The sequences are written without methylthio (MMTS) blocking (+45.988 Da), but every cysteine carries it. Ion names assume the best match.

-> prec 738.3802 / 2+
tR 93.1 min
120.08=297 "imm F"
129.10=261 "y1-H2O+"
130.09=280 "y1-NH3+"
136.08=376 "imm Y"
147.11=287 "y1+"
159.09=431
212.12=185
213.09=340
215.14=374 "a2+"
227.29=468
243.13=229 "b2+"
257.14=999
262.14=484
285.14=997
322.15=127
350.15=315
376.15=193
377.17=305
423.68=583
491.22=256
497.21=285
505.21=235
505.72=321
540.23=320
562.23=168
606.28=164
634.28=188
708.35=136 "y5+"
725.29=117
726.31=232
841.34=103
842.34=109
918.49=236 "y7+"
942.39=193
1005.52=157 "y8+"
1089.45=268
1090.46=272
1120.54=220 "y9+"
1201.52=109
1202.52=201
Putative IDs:
1. ELLDSPLHNYFK: almost certain, 99%
Precursor error: +0.1 ppm | Share of listed intensity explained: 24% | Bond coverage: 6 of 11 | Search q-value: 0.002 | Precursor neutral mass: 1474.746 Da | Peptide ends: one end was not made by the enzyme

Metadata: Origin (species): Arabidopsis thaliana. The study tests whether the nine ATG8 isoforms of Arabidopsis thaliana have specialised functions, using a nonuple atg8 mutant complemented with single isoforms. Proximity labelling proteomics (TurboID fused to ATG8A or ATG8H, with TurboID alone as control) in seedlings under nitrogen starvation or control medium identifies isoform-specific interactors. The sample: strain: Col-0; material: seedlings, 7-day-old; extract: streptavidin pull-down of biotinylated proteins, on-bead trypsin digest. The digestion used trypsin. Tandem mass spectra were obtained on Orbitrap Exploris 480 by means of HCD fragmentation.